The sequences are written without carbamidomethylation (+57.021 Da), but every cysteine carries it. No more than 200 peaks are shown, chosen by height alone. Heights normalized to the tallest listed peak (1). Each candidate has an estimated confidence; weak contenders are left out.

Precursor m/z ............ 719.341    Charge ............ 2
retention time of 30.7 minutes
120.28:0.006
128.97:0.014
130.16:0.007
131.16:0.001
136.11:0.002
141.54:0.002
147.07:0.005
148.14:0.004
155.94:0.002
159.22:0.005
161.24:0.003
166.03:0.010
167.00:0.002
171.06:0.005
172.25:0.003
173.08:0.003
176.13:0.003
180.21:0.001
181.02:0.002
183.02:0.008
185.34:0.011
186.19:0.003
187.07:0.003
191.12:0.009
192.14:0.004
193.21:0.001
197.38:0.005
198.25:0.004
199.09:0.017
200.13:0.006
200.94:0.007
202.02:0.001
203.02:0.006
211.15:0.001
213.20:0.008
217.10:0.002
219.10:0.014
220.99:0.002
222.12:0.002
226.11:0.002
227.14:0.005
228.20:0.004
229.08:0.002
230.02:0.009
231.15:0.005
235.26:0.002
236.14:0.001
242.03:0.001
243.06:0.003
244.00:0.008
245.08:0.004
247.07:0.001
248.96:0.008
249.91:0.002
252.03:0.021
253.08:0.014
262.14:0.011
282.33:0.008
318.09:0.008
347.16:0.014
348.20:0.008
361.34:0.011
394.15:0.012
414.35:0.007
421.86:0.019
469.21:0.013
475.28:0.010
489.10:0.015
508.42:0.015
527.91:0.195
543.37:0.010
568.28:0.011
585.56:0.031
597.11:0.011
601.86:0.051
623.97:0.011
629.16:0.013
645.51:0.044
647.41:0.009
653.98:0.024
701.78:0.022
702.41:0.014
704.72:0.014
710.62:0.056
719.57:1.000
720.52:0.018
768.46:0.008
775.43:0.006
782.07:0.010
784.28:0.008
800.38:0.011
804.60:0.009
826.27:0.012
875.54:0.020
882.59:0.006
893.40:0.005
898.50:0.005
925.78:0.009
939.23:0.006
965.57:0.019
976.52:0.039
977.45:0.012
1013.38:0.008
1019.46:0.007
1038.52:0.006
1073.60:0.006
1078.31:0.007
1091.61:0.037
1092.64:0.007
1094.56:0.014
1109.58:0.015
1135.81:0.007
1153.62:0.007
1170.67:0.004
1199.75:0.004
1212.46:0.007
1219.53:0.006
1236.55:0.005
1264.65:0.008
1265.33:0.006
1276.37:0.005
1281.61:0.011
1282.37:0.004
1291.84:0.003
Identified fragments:
262.14  y2
361.34  y3
508.42  y4
645.51  y5
875.54  y7
976.52  y8
1091.61  y9
219.10  b2
347.16  b3
1073.60  y9-H2O
647.41  b6-NH3
775.43  b7-H2O
191.12  a2
710.62  precursor-H2O²⁺
977.45  y8 iso1
1092.64  y9 iso1
Best match: FAQDTTEHFVSR
ID confidence: 0.99
Runners-up: -
Modifications: none
Chemical formula: C63H92N18O21
Explained intensity: 13%
Source protein: L-carnitine dehydratase/bile acid-inducible protein F (MSMEI_1122, I7F7P9)
Measured neutral mass: 1436.667 Da

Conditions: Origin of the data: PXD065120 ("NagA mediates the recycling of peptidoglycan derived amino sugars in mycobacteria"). Sample organism: Mycolicibacterium smegmatis. Conditions of this sample: material: whole cells; medium: Middlebrook 7H9; time: mid-exponential phase (OD600 0.8); genotype: wild type. The enzyme used for digestion was trypsin. These spectra were measured on Orbitrap Fusion. Fragment tolerance: 0.5 m/z.